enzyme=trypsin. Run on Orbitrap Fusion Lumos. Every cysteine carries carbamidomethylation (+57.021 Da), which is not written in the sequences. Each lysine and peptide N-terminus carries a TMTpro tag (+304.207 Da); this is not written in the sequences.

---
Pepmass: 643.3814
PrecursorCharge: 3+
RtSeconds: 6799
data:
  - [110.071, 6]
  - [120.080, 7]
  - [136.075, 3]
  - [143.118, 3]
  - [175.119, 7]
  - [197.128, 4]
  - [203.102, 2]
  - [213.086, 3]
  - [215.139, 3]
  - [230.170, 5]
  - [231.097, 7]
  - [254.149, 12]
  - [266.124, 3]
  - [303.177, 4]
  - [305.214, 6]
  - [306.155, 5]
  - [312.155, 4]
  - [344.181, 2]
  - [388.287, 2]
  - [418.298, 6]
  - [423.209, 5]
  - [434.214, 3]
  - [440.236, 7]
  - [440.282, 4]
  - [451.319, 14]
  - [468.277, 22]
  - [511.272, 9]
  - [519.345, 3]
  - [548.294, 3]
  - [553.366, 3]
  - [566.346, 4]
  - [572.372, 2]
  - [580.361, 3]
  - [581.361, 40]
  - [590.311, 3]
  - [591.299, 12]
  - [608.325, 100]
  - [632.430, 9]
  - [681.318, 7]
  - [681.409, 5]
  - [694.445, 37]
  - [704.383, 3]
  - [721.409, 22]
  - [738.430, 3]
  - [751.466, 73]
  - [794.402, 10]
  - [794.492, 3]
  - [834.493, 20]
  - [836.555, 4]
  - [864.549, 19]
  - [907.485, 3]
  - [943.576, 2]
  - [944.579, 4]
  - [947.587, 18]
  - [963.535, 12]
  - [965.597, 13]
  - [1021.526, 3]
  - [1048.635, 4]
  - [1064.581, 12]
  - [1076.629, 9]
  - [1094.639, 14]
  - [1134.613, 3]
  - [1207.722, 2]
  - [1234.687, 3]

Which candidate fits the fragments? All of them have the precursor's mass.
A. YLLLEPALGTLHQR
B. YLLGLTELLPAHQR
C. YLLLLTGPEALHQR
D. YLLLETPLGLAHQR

Option: B; peptide: YLLGLTELLPAHQR. Compare the matched b and y ions: 7 for A, 18 for B, 8 for C and 8 for D.

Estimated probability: 99%
Peak labels: 110.071 is immonium H | 136.075 is immonium Y | 175.119 is y1 | 197.128 is internal-LT-H2O | 203.102 is internal-TE-CO | 213.086 is internal-TE-H2O | 215.139 is internal-LT | 231.097 is internal-TE | 266.124 is internal-HQ | 303.177 is y2 | 305.214 is tag ion | 306.155 is internal-PAH | 344.181 is internal-LTE | 423.209 is y3-NH3 | 434.214 is internal-PAHQ | 440.236 is y3 | 440.282 is a1 | 468.277 is b1 | 511.272 is y4 | 553.366 is a2 | 581.361 is b2 | 591.299 is y5-NH3 | 608.325 is y5 | 694.445 is b3 | 704.383 is y6-NH3 | 721.409 is y6 | 751.466 is b4 | 834.493 is y7 | 836.555 is a5 | 864.549 is b5 | 947.587 is b6-H2O | 963.535 is y8 | 965.597 is b6 | 1064.581 is y9 | 1076.629 is b7-H2O | 1094.639 is b7 | 1207.722 is b8 | 1234.687 is y11